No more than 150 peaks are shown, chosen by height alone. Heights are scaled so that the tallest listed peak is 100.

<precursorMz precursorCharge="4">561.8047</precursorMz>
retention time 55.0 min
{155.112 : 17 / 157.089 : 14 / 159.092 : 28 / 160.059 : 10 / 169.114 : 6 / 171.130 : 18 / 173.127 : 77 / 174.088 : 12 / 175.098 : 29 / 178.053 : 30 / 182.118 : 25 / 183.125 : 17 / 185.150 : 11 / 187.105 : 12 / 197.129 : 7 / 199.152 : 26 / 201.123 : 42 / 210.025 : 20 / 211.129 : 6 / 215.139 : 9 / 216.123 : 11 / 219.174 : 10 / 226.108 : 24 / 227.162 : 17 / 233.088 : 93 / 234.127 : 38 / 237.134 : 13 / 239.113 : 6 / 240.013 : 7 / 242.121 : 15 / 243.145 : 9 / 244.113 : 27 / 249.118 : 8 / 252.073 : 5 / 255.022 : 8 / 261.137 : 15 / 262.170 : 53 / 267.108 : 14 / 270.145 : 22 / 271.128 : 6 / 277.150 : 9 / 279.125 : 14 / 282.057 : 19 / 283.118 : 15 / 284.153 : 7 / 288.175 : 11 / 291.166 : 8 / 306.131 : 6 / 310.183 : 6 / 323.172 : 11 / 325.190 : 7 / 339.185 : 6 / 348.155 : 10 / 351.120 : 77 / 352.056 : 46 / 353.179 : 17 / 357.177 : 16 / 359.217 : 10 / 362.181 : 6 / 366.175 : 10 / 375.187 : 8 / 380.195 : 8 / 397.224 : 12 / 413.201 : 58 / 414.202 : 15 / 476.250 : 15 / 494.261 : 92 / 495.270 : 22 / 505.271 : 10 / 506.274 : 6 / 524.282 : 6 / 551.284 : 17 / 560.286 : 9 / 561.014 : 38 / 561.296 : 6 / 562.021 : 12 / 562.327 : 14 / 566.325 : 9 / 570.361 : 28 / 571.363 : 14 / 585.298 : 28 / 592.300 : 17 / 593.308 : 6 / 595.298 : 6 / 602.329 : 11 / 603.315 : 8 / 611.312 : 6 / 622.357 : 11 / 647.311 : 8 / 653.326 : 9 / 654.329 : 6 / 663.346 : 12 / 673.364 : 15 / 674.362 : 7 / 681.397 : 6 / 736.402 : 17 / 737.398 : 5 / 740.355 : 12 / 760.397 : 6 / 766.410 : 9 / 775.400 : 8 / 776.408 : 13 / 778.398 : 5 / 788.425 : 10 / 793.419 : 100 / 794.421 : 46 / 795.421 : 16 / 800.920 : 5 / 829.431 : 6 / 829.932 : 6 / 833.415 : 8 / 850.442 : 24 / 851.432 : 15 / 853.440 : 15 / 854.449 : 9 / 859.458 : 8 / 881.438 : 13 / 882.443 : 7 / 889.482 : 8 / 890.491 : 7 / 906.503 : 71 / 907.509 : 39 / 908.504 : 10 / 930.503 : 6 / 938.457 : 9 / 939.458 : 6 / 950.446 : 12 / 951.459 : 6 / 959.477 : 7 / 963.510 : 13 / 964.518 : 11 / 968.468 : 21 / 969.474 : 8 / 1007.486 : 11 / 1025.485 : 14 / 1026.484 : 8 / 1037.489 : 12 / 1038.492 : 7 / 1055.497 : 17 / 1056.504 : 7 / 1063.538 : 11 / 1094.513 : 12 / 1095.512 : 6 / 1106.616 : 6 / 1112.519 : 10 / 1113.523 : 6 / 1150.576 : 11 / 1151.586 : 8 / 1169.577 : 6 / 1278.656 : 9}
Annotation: 494.261 [y4], 622.357 [y5 +K], 736.402 [y6 +N], 793.419 [y7 +G], 906.503 [y8 +L], 1106.616 [y10 +SI], 1278.656 [y11 +D[Carbamidomethyl]], 829.431 [y14^2 +HEI], 201.123 [b2 +LS], 375.187 [b4 +SS], 853.440 [b8], 476.250 [y4-H2O], 889.482 [y8-NH3], 270.145 [b3-H2O], 357.177 [b4-H2O], 173.127 [a2], 348.155 [PYS internal], 362.181 [HEI-H2O internal], 366.175 [VHE internal], 380.195 [HEI internal], 794.421 [y7 iso1], 795.421 [y7 iso2], 829.932 [y14^2 iso1], 854.449 [b8 iso1], 890.491 [y8-NH3 iso1], 907.509 [y8 iso1]
Shortlist: {"LSSSIVHEID[Carbamidomethyl]SILGNKPYSK": "unlikely"}

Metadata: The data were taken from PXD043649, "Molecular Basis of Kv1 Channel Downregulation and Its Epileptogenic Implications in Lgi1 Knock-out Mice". Sample: Mus musculus. Experimental condition: extract: anti-Kv1.2 immunoprecipitate (CHAPS-solubilised). Enzyme used for proteolysis: trypsin. Recorded on Q Exactive.